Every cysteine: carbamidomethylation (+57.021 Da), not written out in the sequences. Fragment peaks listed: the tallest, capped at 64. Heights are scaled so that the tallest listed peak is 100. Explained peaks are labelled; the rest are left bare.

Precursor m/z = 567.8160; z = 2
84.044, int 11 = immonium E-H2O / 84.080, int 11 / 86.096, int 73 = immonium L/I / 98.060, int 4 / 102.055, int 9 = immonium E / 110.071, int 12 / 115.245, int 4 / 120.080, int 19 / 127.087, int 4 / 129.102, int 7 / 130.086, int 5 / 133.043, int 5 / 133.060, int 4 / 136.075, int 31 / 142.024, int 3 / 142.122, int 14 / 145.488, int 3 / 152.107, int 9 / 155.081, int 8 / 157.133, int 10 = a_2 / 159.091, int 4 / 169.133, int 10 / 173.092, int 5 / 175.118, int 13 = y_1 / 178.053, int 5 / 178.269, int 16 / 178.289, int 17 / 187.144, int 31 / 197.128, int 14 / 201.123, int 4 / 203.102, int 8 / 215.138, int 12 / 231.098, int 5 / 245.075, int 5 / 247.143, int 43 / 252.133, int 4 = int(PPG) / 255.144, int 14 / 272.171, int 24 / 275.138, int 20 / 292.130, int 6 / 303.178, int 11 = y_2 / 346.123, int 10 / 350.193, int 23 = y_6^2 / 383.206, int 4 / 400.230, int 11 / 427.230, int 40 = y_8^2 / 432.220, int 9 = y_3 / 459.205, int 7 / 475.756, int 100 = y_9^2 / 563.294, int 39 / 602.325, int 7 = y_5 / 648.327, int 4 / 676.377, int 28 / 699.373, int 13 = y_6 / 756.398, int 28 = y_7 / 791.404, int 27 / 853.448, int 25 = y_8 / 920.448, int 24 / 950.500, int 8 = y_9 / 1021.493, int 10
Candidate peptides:
  ALPPGPGLEQR (99%)
Modified residues: none
Theoretical neutral mass: 1133.6193 Da
Share of listed intensity explained: 41%
Bond coverage: 8 of 10
Protein's organism: Homo sapiens
Peptide ends: one end was not made by the enzyme
Order not shown by the fragments: A1-L2, G7-L8

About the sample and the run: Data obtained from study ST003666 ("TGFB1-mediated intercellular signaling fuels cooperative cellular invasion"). The material is from Homo sapiens. Protein digestion was performed with trypsin. Note that the data were acquired on Thermo Orbitrap Fusion Lumos Tribrid with HCD fragmentation.